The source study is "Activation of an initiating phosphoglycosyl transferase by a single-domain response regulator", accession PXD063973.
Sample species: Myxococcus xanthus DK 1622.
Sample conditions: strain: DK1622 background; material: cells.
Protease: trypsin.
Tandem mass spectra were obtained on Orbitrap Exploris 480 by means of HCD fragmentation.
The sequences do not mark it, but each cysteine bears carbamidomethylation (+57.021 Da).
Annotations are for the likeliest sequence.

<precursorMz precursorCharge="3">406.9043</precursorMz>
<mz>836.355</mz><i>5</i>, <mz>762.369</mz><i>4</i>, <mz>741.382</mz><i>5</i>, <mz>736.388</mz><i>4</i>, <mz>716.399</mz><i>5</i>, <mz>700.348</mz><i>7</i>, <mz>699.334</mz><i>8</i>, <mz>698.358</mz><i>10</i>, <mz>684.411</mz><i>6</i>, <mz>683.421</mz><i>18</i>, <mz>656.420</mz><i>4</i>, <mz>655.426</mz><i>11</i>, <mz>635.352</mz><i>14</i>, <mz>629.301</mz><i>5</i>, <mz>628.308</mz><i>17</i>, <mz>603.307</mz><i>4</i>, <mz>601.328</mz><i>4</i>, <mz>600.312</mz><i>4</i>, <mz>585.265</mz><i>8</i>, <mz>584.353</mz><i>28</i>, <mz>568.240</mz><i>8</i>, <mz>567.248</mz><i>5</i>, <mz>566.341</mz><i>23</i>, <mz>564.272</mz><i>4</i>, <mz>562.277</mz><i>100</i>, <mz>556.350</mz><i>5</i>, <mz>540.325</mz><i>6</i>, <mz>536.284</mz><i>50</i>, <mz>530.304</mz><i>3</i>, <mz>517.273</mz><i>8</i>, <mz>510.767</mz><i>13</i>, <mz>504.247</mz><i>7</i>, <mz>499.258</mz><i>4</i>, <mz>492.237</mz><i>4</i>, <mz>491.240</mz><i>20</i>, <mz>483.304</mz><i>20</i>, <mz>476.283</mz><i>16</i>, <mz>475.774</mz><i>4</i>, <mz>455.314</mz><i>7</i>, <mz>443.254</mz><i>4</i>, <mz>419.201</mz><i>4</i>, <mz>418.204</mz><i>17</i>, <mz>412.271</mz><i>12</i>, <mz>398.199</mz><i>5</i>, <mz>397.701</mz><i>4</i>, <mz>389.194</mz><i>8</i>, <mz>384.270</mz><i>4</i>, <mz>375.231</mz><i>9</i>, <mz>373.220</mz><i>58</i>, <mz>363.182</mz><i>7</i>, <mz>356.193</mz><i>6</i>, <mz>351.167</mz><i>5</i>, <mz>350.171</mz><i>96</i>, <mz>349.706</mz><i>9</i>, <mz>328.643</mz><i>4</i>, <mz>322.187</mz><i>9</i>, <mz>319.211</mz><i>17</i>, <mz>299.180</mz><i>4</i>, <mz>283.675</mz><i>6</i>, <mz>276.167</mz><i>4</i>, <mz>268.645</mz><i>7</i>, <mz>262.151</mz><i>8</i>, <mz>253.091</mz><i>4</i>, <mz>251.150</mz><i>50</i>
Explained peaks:
| m/z | ion |
|---|---|
| 276.167 | y2 +TR |
| 373.220 | y3 +P |
| 536.284 | y4 +Y |
| 268.645 | y4++ |
| 635.352 | y5 +V |
| 299.180 | b3 +RAA |
| 412.271 | b4 +L |
| 483.304 | b5 +A |
| 584.353 | b6 +T |
| 683.421 | b7 +V |
| 356.193 | y3-NH3 |
| 566.341 | b6-H2O |
| 283.675 | b6-H2O++ |
| 384.270 | a4 |
| 655.426 | a7 |
Candidate: RAALATVYPTR
P(correct): 99%
Calculated mass: 1217.6881 Da | Matched intensity: 32% | Backbone bonds with an ion: 7 of 10 | From protein: Phosphate acyltransferase (plsX, Q1D9B1) | Position in protein: 131-141 | Organism: Myxococcus xanthus